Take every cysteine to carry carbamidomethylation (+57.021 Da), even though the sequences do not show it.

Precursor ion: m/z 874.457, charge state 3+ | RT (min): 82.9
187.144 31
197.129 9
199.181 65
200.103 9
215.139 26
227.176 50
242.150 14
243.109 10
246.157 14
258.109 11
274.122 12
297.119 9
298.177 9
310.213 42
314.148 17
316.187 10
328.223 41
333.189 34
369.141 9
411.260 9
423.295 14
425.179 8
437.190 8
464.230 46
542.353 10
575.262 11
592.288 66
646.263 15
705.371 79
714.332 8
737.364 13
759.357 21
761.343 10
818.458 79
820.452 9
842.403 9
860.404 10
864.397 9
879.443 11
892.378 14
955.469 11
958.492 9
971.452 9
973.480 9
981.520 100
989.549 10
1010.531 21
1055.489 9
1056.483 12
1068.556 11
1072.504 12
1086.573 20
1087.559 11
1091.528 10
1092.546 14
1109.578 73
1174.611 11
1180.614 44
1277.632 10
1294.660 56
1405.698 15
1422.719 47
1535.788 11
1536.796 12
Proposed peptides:
  IITITGTEEQIQNAQYLLQMSAR | very high, 99%
Mods: none; Chemical formula: C113H189N31O38S; Theoretical neutral mass: 2620.3531 Da; Cleavages seen: 15 of 22; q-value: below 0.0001; Protein match: K Homology domain-containing protein (DPMN_115879, A0A9D4QTD2); Organism: Dreissena polymorpha; Residues whose order the peaks leave open: I4-T5, G6-Q10, A22-R23
Fragment annotation: 187.14 -> internal IT-CO | 197.13 -> internal IT-H2O | 199.18 -> a(2) | 200.10 -> internal AQ | 215.14 -> internal IT | 227.18 -> b(2) | 242.15 -> internal QI | 243.11 -> internal QN | 246.16 -> y(2) | 258.11 -> internal EQ | 298.18 -> internal TIT-H2O | 310.21 -> b(3)-H2O | 314.15 -> internal QNA | 316.19 -> internal TIT | 328.22 -> b(3) | 333.19 -> y(3) | 423.30 -> b(4)-H2O | 464.23 -> y(4) | 542.35 -> b(5) | 575.26 -> y(5)-NH3 | 592.29 -> y(5) | 705.37 -> y(6) | 818.46 -> y(7) | 981.52 -> y(8) | 1068.56 -> b(10)-H2O | 1086.57 -> b(10) | 1092.55 -> y(9)-NH3 | 1109.58 -> y(9) | 1180.61 -> y(10) | 1277.63 -> y(11)-NH3 | 1294.66 -> y(11) | 1405.70 -> y(12)-NH3 | 1422.72 -> y(12) | 1535.79 -> y(13) | 1536.80 -> y(13) 13C

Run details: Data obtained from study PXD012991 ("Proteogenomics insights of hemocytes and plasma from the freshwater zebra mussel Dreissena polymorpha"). Taxon: Dreissena polymorpha. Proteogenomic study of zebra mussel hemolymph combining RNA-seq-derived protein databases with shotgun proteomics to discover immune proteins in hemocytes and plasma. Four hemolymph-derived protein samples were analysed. Proteolytic enzyme: trypsin. Measured on Q Exactive.